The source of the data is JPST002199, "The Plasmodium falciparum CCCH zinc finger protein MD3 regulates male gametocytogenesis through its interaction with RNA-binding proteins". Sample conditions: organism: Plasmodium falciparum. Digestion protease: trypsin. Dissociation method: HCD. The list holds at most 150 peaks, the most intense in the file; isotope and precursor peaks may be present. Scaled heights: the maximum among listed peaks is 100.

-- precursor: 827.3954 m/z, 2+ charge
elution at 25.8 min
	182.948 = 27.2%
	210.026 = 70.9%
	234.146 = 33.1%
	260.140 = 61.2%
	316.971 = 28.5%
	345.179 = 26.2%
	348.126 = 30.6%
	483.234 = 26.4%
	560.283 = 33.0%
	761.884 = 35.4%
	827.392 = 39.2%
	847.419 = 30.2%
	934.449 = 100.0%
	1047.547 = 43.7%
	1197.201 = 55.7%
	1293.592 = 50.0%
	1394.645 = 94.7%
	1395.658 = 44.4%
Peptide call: MKTDMLSIQNEESK (confidence 50%); MKTDMLSLQNEESK (confidence 50%)
Leucine and isoleucine cannot be told apart here.
Precursor neutral mass: 1652.776 Da
Labelled peaks (best match): y2 (234.146); b2 (260.140); y3-H2O (345.179); internal-TDM (348.126); y13 2+ (761.884); parent 2+ (827.392); y7 (847.419); y8 (934.449); y9 (1047.547); y11 (1293.592); y12 (1394.645); y12 isotope (1395.658)